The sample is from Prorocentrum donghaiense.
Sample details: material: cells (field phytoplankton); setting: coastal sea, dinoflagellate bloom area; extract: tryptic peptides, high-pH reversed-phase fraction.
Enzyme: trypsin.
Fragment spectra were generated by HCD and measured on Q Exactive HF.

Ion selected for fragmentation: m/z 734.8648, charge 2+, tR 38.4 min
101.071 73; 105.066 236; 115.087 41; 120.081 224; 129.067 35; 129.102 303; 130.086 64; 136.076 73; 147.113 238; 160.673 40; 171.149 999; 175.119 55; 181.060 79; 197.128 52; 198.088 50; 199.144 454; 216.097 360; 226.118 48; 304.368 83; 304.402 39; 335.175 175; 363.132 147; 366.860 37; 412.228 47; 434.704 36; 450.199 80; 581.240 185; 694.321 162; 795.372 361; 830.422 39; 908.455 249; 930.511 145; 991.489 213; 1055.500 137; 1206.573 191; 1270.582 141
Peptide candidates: {"VVSQM(ox)LTLMDGMK": "very strong"}
PTMs: oxidation on M5
Molecular formula: C61H109N15O20S3
Calculated mass: 1467.7135 Da
Cleavages seen: 9 of 12
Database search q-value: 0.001
Neutral mass: 1467.715 Da
Residues the ladder does not order: S3-Q4, G11-M12
Fragment matches: 101.07: Imm-Q, 129.10: y1-H2O, 130.09: y1-NH3, 147.11: y1, 171.15: a2, 198.09: int(SQ-H2O), 199.14: b2, 216.10: int(SQ), 335.18: y3, 363.13: int(SQM(ox)), 450.20: y4, 581.24: y5, 694.32: y6, 795.37: y7, 908.46: y8, 991.49: y9-CH4SO, 1055.50: y9, 1270.58: y11